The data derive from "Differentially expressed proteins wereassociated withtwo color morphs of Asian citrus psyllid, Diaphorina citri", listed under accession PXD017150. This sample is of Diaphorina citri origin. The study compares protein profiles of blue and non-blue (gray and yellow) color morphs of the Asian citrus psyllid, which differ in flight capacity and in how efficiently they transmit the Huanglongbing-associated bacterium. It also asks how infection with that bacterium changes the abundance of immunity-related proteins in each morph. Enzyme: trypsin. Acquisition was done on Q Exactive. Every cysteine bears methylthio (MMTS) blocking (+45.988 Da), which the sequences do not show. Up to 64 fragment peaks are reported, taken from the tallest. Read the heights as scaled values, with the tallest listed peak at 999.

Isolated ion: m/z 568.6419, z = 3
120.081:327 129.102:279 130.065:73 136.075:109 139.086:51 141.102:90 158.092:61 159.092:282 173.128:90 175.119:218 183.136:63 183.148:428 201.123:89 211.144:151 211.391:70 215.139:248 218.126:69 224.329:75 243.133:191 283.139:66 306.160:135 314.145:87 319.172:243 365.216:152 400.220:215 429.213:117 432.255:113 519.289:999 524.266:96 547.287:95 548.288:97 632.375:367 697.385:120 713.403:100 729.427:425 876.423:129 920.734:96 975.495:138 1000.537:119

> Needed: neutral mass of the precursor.
In daltons, 1702.904, from (m/z − 1.00728) × 3.

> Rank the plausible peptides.
IEWFKN(+0.98)GVPLSLGSR 95%

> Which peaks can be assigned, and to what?
120.081 (imm. F), 158.092 (y1-NH3), 159.092 (imm. W), 173.128 (int LS-CO), 175.119 (y1), 183.148 (int PL-CO), 201.123 (int LS), 211.144 (int PL), 215.139 (a2), 243.133 (b2), 319.172 (y3), 365.216 (y7++), 400.220 (int KN(+0.98)GV), 429.213 (b3), 432.255 (y4), 519.289 (y5), 632.375 (y6), 729.427 (y7), 876.423 (b7), 975.495 (b8), 1000.537 (y10)

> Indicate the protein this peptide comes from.
LOW QUALITY PROTEIN: titin (LOC103524768, A0A3Q0IN52), residues 2674 to 2688.

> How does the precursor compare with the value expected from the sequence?
The m/z should be 568.6420 in theory, so the error is -0.2 ppm.